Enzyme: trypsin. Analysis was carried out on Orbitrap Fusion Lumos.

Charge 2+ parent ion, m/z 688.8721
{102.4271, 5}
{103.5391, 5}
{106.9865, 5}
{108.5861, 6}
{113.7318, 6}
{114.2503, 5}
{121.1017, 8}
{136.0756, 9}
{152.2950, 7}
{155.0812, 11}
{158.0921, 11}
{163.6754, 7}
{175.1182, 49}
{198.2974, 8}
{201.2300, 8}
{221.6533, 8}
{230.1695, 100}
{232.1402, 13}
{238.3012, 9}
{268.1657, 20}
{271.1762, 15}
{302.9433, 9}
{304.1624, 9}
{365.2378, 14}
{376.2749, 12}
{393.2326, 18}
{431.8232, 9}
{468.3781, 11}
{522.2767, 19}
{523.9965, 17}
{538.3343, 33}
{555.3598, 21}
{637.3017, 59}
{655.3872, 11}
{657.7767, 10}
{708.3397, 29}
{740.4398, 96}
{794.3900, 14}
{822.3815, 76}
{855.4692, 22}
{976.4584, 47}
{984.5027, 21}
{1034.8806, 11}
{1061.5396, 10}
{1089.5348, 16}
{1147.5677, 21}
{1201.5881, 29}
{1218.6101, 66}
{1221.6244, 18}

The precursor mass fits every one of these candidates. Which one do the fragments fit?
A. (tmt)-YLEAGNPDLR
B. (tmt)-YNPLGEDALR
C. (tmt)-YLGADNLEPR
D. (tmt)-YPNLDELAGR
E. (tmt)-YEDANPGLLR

Chosen: E ((tmt)-YEDANPGLLR). Matches among the b and y ions: 4 for A, 4 for B, 3 for C, 4 for D and 12 for E.

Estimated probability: 99%
Peak annotations: imm. Y 136.0756, internal PG 155.0812, y1-NH3 158.0921, y1 175.1182, intact tag 230.1695, internal PGL 268.1657, y2-NH3 271.1762, a1 365.2378, b1 393.2326, b2 522.2767, y5-NH3 538.3343, y5 555.3598, b3 637.3017, b4 708.3397, y7 740.4398, a5 794.3900, b5 822.3815, y8 855.4692, b7 976.4584, y9 984.5027, a8 1061.5396, b8 1089.5348